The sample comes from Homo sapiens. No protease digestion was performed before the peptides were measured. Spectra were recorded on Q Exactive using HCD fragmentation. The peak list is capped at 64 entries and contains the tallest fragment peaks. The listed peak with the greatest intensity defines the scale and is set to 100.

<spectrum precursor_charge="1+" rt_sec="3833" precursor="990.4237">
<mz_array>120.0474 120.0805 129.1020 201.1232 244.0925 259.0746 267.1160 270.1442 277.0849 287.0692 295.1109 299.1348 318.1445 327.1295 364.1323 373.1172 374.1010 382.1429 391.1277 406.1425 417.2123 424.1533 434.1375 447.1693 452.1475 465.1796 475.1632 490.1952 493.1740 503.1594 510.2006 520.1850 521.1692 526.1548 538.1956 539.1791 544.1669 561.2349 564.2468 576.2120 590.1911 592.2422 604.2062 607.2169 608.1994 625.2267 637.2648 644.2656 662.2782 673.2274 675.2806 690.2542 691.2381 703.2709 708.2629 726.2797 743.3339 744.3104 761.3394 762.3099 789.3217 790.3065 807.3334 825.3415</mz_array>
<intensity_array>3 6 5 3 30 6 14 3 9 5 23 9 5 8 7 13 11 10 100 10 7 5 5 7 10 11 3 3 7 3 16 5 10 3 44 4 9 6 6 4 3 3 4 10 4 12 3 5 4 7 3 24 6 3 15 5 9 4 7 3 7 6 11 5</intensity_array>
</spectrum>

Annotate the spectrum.
b2 +NE (244.0925), b3 +M[Oxidation] (391.1277), b4 +F (538.1956), b5 +S (625.2267), b6 +T (726.2797), b7 +V (825.3415), b3-CH4SO (327.1295), b4-H2O (520.1850), b4-NH3 (521.1692), b5-H2O (607.2169), b5-NH3 (608.1994), b6-CH4SO (662.2782), b6-H2O (708.2629), b7-H2O (807.3334), a4 (510.2006), internal TV (201.1232), internal EM[Oxidation]-H2O (259.0746), internal M[Oxidation]F-CO (267.1160), internal EM[Oxidation] (277.0849), internal M[Oxidation]F (295.1109), internal M[Oxidation]FS-H2O (364.1323), internal M[Oxidation]FS (382.1429), internal EM[Oxidation]F-H2O (406.1425), internal EM[Oxidation]F (424.1533), immonium F (120.0805)

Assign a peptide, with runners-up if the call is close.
{"NEM[Oxidation]FSTVF": 0.99}